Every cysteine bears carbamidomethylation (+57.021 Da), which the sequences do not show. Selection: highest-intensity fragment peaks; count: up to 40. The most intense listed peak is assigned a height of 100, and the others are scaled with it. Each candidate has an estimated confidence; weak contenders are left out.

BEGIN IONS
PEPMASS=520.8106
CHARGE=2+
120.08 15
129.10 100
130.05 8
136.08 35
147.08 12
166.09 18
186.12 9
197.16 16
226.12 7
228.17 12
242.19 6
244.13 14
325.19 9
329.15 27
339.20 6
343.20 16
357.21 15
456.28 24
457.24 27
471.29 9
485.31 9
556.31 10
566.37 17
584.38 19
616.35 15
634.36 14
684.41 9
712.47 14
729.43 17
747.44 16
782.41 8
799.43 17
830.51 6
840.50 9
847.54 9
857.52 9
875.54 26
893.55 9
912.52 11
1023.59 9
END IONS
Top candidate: KLDKVKYF (confident)
Modifications: none
Formula: C51H81N11O12
Precursor error: +0.0 ppm
Backbone bonds with an ion: 7 of 7
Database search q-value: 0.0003
Measured neutral mass: 1039.607 Da
Interpreted peaks:
- 120.08: immonium F
- 136.08: immonium Y
- 166.09: y1+
- 228.17: int. KV
- 242.19: b2+
- 244.13: int. DK
- 329.15: y2+
- 339.20: b3-H2O+
- 343.20: int. DKV
- 357.21: b3+
- 456.28: int. LDKV
- 457.24: y3+
- 471.29: int. DKVK
- 485.31: b4+
- 556.31: y4+
- 566.37: b5-H2O+
- 584.38: b5+
- 684.41: y5+
- 712.47: b6+
- 782.41: y6-NH3+
- 799.43: y6+
- 847.54: a7+
- 857.52: b7-H2O+
- 875.54: b7+
- 912.52: y7+

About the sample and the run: The origin of the sample is Caenorhabditis elegans. Recorded for this sample: strain: syp-4::ha(ie29); gfp::cosa-1(meIs8); genotype: HA-tagged SYP-4, GFP-tagged COSA-1; material: meiotic nuclei from germline; time: young adult (48 hours after L1); medium: peptone-enriched nematode growth medium with E. coli OP50; treatment: bait: anti-HA antibody (SYP-4::HA); extract: anti-HA immunoprecipitation, in-gel digestion. The protein sample was treated with chymotrypsin for digestion.